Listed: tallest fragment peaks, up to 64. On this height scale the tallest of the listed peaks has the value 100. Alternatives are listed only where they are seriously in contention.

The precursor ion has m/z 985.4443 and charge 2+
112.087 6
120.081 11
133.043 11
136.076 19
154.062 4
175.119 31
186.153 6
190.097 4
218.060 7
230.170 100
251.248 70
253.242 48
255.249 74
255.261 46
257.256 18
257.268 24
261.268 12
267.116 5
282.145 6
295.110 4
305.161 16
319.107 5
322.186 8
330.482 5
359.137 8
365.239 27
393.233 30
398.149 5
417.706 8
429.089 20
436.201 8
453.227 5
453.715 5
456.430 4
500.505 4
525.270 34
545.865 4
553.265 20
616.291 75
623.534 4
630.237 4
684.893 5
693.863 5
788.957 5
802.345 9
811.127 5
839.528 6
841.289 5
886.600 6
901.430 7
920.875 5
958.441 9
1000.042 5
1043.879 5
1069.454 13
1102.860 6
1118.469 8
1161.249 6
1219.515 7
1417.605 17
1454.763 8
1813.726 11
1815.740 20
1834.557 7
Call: (tmt)-YC(cam)PTTC(cam)GVADYMFR
ID confidence: 99%
Also possible: none
Chemical formula: C83[13C]4H129N20[15N]O25S3
Calculated monoisotopic mass: 1968.8735 Da
Mass error: +0.3 ppm
Bond coverage: 11 of 13
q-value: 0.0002
Precursor neutral mass: 1968.874 Da
Residues the ladder does not order: P3-T4, A9-D10
Fragment ions: immonium R-NH3 at 112.087, immonium F at 120.081, immonium C(cam) at 133.043, immonium Y at 136.076, y1+ at 175.119, tag ion at 230.170, y2-NH3+ at 305.161, TC(cam)G internal at 319.107, y2+ at 322.186, C(cam)PT internal at 359.137, a1+ at 365.239, b1+ at 393.233, y3-NH3+ at 436.201, y3+ at 453.227, a2+ at 525.270, b2+ at 553.265, y4+ at 616.291, y6+ at 802.345, y7+ at 901.430, y8+ at 958.441, b7+ at 1069.454, y9+ at 1118.469, y10+ at 1219.515, y12+ at 1417.605

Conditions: The sample was obtained from Cyprinodon variegatus. The study asks how the synthetic estrogen ethinyl estradiol changes the liver proteome of adult male sheepshead minnow. Fish were exposed to 100 ng/L ethinyl estradiol or a DMSO solvent control for 7 days. Five pools per treatment, each of three fish, were labelled in one TMT10-plex set and split into 8 fractions. Experimental condition: run type: fraction series; material: liver; sex: male; TMT mix: 5 ethinyl estradiol 100 ng/L pools and 5 solvent control (DMSO) pools; time: 7 days exposure. Peptides were produced with trypsin as the protease. For these measurements the instrument was LTQ Orbitrap Elite.